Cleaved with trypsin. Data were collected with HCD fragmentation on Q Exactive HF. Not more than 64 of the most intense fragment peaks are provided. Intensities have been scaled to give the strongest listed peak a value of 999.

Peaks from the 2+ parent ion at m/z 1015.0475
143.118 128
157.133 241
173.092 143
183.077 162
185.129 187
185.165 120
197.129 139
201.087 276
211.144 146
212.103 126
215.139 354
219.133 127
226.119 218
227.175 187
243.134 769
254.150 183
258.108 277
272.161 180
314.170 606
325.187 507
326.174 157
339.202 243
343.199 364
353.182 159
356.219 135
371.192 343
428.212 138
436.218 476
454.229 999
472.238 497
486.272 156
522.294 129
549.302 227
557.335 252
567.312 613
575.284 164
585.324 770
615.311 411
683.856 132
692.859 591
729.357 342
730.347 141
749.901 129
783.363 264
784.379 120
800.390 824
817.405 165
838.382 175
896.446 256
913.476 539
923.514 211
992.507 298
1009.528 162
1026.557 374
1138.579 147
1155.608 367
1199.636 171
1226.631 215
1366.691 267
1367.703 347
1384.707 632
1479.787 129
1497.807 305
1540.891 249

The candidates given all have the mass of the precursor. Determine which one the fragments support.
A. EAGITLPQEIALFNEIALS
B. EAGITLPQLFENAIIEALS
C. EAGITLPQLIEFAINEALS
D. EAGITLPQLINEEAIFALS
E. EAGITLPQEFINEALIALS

Choice B (EAGITLPQLFENAIIEALS).

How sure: near certain, 99%
Labelled peaks:
173.092  a2
183.077  b2-H2O
201.087  b2
219.133  y2
258.108  b3
272.161  y3-H2O
314.170  internal IEA
339.202  internal LPQ
343.199  a4
353.182  b4-H2O
356.219  internal IIE
371.192  b4
428.212  internal ENAI
454.229  b5-H2O
472.238  b5
486.272  internal PQLF
567.312  b6-H2O
585.324  b6
615.311  internal PQLFE
729.357  internal PQLFEN
923.514  b9
1199.636  b11
1366.691  b13-H2O
1367.703  b13-NH3
1384.707  b13
1479.787  b14-H2O
1497.807  b14